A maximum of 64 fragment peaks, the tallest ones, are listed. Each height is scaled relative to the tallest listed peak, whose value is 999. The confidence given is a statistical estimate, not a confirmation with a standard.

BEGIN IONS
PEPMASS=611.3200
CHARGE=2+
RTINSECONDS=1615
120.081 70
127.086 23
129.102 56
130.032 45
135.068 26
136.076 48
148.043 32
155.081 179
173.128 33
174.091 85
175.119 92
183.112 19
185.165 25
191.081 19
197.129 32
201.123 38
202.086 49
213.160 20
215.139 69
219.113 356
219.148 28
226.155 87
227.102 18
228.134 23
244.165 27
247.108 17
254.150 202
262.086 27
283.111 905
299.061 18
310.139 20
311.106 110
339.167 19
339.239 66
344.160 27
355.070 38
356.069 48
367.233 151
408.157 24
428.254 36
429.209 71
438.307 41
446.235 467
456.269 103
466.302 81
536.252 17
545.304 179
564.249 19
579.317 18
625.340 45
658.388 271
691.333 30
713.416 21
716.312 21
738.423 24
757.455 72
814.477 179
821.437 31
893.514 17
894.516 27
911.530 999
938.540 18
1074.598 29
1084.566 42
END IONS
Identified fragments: 175.119 y1, 446.235 y4, 545.304 y5, 658.388 y6, 757.455 y7, 814.477 y8, 911.530 y9, 456.269 y9^2+, 1074.598 y10, 311.106 b2, 408.157 b3, 564.249 b5, 429.209 y4-17, 893.514 y9-18, 247.108 b2-64, 344.160 b3-64, 283.111 a2, 536.252 a5, 579.317 prec-64^2+, 127.086 internal-PG-28, 155.081 internal-PG, 185.165 internal-VL-28, 197.129 internal-VP, 213.160 internal-VL, 254.150 internal-PGV, 367.233 internal-PGVL, 466.302 internal-PGVLV, 136.076 immonium Y
Best candidate: M(ox)YPGVLVPSSR, 99%
PTMs: oxidation on M1 | Explained intensity: 73% | Cleavages seen: 8 of 10 | Protein match: Arylsulfatase A (ARSA, P15289) | Organism: Homo sapiens | Precursor neutral mass: 1220.625 Da | Order not shown by the fragments: P8-S10

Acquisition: Source species: Homo sapiens. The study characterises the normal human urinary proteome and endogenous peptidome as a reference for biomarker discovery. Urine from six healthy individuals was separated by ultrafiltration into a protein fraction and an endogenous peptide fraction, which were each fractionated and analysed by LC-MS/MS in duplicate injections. Ion dissociation was performed by HCD.